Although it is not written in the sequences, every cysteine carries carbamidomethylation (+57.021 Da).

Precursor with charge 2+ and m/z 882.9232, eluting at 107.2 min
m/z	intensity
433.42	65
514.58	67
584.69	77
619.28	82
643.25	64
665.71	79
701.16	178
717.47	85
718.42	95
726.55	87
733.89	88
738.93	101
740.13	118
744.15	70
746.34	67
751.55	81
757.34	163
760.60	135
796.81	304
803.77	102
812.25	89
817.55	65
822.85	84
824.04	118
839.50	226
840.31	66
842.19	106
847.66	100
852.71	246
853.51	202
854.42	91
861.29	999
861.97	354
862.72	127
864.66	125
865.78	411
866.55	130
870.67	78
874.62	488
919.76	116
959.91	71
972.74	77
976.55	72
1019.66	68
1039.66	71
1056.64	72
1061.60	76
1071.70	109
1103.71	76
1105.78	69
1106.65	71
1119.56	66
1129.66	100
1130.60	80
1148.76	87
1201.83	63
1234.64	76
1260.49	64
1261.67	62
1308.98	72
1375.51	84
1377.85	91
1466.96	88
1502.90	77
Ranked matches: unidentified

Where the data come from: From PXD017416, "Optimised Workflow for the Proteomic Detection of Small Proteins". Species sampled: Bacillus subtilis subsp. subtilis str. 168. Conditions of this sample: strain: 168 trp+; material: cells; extract: Lys-C digest; method: LTQ Orbitrap Elite, CID. Fragmentation was carried out by CID. The fragment scans are low resolution (about ±0.5 m/z).